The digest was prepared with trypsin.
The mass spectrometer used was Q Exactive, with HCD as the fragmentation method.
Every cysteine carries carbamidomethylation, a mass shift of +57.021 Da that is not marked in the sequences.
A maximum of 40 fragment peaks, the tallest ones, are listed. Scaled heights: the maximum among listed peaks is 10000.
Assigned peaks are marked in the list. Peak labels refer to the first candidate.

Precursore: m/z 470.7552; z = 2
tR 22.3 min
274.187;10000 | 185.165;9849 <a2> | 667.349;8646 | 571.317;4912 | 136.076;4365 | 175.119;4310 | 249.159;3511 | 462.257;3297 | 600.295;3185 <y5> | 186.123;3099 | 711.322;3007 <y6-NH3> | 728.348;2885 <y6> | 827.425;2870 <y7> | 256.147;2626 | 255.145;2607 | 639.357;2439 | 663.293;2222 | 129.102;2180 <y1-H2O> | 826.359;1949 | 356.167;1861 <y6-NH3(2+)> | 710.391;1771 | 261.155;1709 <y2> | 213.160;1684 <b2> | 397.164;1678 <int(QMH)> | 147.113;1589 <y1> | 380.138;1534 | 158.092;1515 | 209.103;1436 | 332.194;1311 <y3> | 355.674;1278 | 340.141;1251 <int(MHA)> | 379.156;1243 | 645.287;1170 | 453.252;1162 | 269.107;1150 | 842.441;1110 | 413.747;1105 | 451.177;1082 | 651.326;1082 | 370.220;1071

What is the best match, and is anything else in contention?
IVQMHANK, 99%

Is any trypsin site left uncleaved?
It has none.

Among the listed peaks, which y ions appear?
y1, y2, y3, y5, y6 and y7.

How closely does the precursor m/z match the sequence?
A theoretical m/z of 470.7553 puts the error at -0.2 ppm.